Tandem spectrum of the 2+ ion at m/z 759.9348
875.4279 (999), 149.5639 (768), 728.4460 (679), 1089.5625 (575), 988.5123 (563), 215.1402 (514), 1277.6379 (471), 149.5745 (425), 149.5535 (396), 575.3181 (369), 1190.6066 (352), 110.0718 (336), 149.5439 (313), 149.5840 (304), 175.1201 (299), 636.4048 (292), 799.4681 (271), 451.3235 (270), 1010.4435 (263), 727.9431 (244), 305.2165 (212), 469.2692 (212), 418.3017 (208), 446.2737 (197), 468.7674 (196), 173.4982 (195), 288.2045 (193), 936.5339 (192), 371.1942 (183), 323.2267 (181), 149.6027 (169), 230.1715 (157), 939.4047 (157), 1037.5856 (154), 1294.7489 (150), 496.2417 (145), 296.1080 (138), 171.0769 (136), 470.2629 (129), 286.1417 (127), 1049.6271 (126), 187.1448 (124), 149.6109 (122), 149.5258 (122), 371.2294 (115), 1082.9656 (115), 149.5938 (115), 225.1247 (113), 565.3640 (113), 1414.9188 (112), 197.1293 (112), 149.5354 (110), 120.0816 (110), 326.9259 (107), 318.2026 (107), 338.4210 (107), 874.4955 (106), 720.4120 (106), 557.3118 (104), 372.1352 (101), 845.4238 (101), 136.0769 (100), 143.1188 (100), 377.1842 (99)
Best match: VADIALHYANK(tmtpro) - almost certain, 99%
Molecular formula: C63[13C]7H112N16[15N]2O19
Mass error: +1.6 ppm
Intensity explained: 19%
Measured neutral mass: 1517.855 Da
Fragment ions: y1 = 451.3235 | y2 = 565.3640 | y3 = 636.4048 | y4 = 799.4681 | y5 = 936.5339 | y5^2+ = 468.7674 | y6 = 1049.6271 | b3 = 286.1417 | b5 = 470.2629 | b7 = 720.4120 | a2 = 143.1188 | Imm-H = 110.0718 | Imm-Y = 136.0769 | intact tag = 305.2165 | y5^2+ M+1 = 469.2692

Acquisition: Organism of origin: Mus musculus. enzyme=trypsin. Note that the data were acquired on Orbitrap Fusion with HCD fragmentation.